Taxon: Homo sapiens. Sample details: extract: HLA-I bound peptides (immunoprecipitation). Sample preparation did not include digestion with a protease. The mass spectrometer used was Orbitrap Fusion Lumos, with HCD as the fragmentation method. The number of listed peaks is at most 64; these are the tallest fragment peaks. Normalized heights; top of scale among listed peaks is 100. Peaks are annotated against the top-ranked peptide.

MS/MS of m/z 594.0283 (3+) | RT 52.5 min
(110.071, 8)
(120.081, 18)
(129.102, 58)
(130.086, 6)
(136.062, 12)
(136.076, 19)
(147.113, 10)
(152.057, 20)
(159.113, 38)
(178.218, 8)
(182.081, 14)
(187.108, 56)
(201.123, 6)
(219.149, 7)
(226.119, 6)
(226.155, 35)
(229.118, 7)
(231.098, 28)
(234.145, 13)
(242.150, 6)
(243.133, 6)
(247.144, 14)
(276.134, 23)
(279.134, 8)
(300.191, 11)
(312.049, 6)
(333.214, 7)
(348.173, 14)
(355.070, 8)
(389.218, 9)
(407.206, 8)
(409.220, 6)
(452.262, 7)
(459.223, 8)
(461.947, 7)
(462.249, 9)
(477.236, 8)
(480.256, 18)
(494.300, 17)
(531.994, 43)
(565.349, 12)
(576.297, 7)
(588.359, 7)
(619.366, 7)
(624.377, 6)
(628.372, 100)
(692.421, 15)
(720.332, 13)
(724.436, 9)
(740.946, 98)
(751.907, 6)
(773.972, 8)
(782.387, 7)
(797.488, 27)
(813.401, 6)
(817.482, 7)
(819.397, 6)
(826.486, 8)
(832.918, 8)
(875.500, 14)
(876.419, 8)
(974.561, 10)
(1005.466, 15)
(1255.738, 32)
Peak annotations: y12^2 628.372, y14^2 740.946, y1-18 129.102, b2 187.108, y15^3 531.994, a2 159.113, PK internal 226.155, y12 1255.738, y15^2 797.488, y14^3 494.300, y13^2 692.421, y8 875.500, y2 234.145, b3 300.191, y1 147.113, y9 974.561, b14^2 724.436, b15^2 773.972, VE internal 229.118, parent-17^3 588.359, b16^2 817.482, y3 333.214, y12-18^2 619.366, VE-28 internal 201.123, y1-17 130.086
Putative IDs:
1. SVLPKPALVASRVEVSK	99%
PTMs: none
Theoretical neutral mass: 1779.0618 Da
Mass error: +0.7 ppm
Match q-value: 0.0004
Source protein: Carbamoyl-phosphate synthase [ammonia], mitochondrial (CPS1, P31327)
Organism: Homo sapiens
Residues whose order the peaks leave open: S1-V2, P6-L8, A10-E14